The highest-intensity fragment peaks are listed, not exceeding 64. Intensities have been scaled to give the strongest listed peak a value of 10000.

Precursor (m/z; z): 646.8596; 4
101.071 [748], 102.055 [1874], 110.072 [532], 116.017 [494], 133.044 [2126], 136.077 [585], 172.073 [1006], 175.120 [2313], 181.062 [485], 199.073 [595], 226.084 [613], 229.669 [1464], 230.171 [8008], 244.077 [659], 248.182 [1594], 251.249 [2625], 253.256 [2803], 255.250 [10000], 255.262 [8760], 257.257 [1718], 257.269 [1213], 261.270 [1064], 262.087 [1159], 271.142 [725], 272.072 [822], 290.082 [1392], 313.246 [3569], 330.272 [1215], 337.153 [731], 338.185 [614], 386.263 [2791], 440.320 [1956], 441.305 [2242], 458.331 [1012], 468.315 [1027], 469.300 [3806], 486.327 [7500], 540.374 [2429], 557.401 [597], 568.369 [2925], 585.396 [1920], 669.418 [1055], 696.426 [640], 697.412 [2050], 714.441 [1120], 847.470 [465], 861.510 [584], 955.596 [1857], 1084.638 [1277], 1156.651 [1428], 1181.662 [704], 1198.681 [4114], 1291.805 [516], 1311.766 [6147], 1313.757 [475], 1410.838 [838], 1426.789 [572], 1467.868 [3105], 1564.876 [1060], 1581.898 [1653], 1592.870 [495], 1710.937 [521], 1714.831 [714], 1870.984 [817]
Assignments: 175.120 = y(1), 338.185 = y(2), 955.596 = y(5), 1084.638 = y(6), 1198.681 = y(7), 1311.766 = y(8), 1410.838 = y(9), 1467.868 = y(10), 1581.898 = y(11), 1710.937 = y(12), 1870.984 = y(13), 486.327 = b(2), 585.396 = b(3), 714.441 = b(4), 1181.662 = y(7)-NH3, 1564.876 = y(11)-NH3, 847.470 = y(12)-NH3^2, 468.315 = b(2)-H2O, 469.300 = b(2)-NH3, 568.369 = b(3)-NH3, 696.426 = b(4)-H2O, 697.412 = b(4)-NH3, 101.071 = a(1), 458.331 = a(2), 557.401 = a(3), 172.073 = internal NG, 262.087 = internal EC(cam)-CO, 271.142 = internal NGV, 272.072 = internal EC(cam)-H2O, 290.082 = internal EC(cam), 102.055 = immonium E, 133.044 = immonium C(cam), 136.077 = immonium Y, 230.171 = cleaved tag
Candidate peptides: {"QK(tmt)VEC(cam)ENGVLNEFK(tmt)LYR": 0.99}
Formula: C109[13C]8H188N28[15N]2O33S
Theoretical neutral mass: 2583.3885 Da
Error: +8.0 ppm
Protein: Uncharacterized protein (MGAL_10B069471, A0A8B6C1E0)
Location: 107-123
Observed mass: 2583.409 Da
Order not fixed by the main ion series: Q1-K2, F13-L15

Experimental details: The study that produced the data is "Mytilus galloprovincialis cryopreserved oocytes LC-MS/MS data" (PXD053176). The sample was obtained from Mytilus galloprovincialis. Sample conditions: material: oocytes; multiplexed conditions: seawater control, DMSO 1.5 M, ethylene glycol 1.5 M, each cryoprotectant with flash freezing or monitored slow freezing; fraction: 8. The protease here was trypsin. Data were collected on LTQ Orbitrap Elite.